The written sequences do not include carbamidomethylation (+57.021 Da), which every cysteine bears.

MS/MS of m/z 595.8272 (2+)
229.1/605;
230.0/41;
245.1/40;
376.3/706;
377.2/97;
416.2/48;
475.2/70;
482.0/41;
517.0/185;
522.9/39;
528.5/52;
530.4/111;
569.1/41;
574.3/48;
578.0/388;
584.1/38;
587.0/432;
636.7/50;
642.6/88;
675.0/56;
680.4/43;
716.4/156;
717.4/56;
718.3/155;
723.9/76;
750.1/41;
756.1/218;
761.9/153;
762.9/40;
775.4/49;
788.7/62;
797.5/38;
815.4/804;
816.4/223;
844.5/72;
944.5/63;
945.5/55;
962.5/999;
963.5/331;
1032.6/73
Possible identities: {"SASTKGPSVFPL": "99%"}
Mods: none
Chemical formula: C54H87N13O17
Mass error: +4.7 ppm
Explained intensity: 71%
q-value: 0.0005
From protein: Immunoglobulin gamma-1 heavy chain (P0DOX5)
Species: Homo sapiens
Stretches of unproven order: S1-A2, S3-T4, K5-V9
What each peak is: y2 229.1, y3 376.3, y3 13C 377.2, y10++ 517.0, b11++ 530.4, precursor-H2O++ 587.0, y7 or b8 716.4, b9-H2O 797.5, b9 815.4, b9 13C 816.4, y8 844.5, b10-H2O 944.5, b10 962.5, b10 13C 963.5, y10 1032.6

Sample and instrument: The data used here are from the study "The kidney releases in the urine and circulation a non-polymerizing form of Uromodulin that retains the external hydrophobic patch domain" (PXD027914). The analysed material came from Homo sapiens. Sample conditions: method: Orbitrap Fusion Lumos, chymotrypsin digest, CID. Proteolytic enzyme: chymotrypsin. Spectra were acquired by CID fragmentation. Fragment tolerance: 0.5 m/z.